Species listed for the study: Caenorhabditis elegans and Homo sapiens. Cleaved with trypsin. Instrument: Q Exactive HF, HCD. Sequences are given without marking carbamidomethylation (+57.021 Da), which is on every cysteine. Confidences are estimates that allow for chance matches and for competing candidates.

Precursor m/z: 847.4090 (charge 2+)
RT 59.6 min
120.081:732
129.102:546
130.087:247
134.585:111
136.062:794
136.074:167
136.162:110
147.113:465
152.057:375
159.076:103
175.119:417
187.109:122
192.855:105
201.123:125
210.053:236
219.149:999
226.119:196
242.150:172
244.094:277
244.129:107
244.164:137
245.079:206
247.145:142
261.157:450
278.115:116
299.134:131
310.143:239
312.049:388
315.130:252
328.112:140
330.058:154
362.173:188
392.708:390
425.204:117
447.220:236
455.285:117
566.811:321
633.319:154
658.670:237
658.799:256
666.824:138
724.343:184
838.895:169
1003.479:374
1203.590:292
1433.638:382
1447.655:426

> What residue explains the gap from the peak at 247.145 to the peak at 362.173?
The interval measures 115.028 and matches aspartate (D), residue mass 115.027.

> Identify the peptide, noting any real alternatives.
1. FVDETVAVRDDADNK (very strong)

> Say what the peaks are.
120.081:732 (immonium F)
129.102:546 (y1-H2O)
130.087:247 (y1-NH3)
134.585:111 (none)
136.062:794 (none)
136.074:167 (none)
136.162:110 (none)
147.113:465 (y1)
152.057:375 (none)
159.076:103 (none)
175.119:417 (none)
187.109:122 (none)
192.855:105 (none)
201.123:125 (TV internal)
210.053:236 (none)
219.149:999 (a2)
226.119:196 (none)
242.150:172 (none)
244.094:277 (none)
244.129:107 (y2-NH3)
244.164:137 (none)
245.079:206 (DE internal)
247.145:142 (b2)
261.157:450 (y2)
278.115:116 (none)
299.134:131 (none)
310.143:239 (none)
312.049:388 (none)
315.130:252 (none)
328.112:140 (none)
330.058:154 (none)
362.173:188 (b3)
392.708:390 (none)
425.204:117 (none)
447.220:236 (y4)
455.285:117 (none)
566.811:321 (none)
633.319:154 (none)
658.670:237 (none)
658.799:256 (none)
666.824:138 (y12^2)
724.343:184 (y13^2)
838.895:169 (p-NH3^2)
1003.479:374 (y9)
1203.590:292 (y11)
1433.638:382 (b13)
1447.655:426 (y13)

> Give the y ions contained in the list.
y1, y2, y4, y9, y11, y12 and y13.

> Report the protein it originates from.
NUC153 domain-containing protein (nol-10, Q19974, Caenorhabditis elegans), residues 648 to 662.